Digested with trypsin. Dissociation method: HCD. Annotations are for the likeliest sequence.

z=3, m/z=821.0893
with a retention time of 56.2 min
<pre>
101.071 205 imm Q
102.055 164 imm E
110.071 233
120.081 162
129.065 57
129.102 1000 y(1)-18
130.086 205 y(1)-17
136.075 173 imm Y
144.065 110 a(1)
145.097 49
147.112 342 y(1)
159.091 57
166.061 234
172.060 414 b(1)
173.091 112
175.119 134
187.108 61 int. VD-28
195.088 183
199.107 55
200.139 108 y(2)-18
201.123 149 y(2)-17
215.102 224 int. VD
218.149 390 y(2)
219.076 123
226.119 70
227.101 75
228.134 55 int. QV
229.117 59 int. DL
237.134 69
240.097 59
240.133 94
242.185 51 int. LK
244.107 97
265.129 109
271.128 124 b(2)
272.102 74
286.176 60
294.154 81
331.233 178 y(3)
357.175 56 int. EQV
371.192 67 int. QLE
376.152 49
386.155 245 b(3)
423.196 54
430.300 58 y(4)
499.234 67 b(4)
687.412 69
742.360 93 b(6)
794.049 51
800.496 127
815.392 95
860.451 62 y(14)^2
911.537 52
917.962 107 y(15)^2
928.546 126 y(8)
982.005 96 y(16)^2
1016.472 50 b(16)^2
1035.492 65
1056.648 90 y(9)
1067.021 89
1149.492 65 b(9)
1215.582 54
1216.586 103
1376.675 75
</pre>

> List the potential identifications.
(+42.01)-EVDLKDYEDQQKQLEQVIAK (confidence 99%)